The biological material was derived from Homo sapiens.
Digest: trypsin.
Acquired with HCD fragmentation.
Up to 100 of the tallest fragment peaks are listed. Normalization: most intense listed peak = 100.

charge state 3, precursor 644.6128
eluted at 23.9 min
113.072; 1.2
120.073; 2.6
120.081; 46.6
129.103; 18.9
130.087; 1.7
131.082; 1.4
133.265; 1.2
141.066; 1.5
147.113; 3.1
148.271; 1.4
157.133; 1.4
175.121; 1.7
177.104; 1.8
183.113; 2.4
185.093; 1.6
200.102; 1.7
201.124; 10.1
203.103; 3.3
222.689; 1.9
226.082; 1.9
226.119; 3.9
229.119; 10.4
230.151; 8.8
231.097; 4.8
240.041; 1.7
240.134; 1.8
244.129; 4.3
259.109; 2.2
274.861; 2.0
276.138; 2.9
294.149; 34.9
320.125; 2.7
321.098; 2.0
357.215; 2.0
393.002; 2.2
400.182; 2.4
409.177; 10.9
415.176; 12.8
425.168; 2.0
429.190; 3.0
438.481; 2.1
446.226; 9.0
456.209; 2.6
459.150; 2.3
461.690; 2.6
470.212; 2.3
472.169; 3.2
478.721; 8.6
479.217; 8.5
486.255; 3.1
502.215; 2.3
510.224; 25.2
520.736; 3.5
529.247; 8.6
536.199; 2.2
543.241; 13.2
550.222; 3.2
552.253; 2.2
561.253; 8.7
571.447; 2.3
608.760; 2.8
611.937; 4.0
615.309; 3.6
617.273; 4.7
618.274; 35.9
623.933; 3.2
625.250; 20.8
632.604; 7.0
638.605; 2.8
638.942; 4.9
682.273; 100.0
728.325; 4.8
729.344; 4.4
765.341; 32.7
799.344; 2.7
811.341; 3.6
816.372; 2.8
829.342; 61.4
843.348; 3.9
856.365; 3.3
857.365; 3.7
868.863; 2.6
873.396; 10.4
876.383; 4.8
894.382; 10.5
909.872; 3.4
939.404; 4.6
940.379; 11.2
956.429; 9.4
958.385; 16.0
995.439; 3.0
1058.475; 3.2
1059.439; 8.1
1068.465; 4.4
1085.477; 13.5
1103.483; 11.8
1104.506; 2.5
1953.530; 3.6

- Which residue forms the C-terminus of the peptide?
  Lysine (K).

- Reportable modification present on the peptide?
  Yes, namely oxidation on M16.

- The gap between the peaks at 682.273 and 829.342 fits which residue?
  The residue matching the gap of 147.069 is phenylalanine (F), residue mass 147.068.

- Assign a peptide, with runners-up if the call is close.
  {"IDKEENSGTEFGDTDM[+15.9949]K": "99%"}

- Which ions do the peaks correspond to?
  120.081 = imm(F); 129.103 = y1-H2O; 130.087 = y1-NH3; 147.113 = y1; 201.124 = a2; 203.103 = internal-TE-CO; 229.119 = b2; 230.151 = y2-CH4SO; 231.097 = internal-TE; 244.129 = internal-DK; 276.138 = y2-H2O; 294.149 = y2; 320.125 = internal-FGD; 357.215 = b3; 400.182 = b7-NH3(2+); 409.177 = y3; 415.176 = y7(2+); 446.226 = y4-CH4SO; 478.721 = b9-H2O(2+); 479.217 = b9-NH3(2+); 486.255 = b4; 502.215 = internal-DKEE; 510.224 = y4; 543.241 = b10-H2O(2+); 550.222 = y10-NH3(2+); 552.253 = b10(2+); 561.253 = y5-CH4SO; 617.273 = b11-NH3(2+); 618.274 = y6-CH4SO; 625.250 = y5; 638.605 = p-H2O(3+); 638.942 = p-NH3(3+); 682.273 = y6; 729.344 = b6; 765.341 = y7-CH4SO; 799.344 = b7-NH3; 816.372 = b7; 829.342 = y7; 843.348 = y15-H2O(2+); 856.365 = b8-NH3; 873.396 = b8; 894.382 = y8-CH4SO; 909.872 = y16(2+); 940.379 = y8-H2O; 956.429 = b9-H2O; 958.385 = y8; 995.439 = y9-CH4SO; 1059.439 = y9; 1085.477 = b10-H2O; 1103.483 = b10

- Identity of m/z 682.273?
  The m/z 682.273 peak is y6, meaning the last 6 residues (GDTDMK), charge 1+.

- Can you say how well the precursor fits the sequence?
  +3.3 ppm, based on a calculated m/z of 644.6107.

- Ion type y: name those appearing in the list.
  y1, y2, y3, y4, y5, y6, y7, y8, y9 and y16.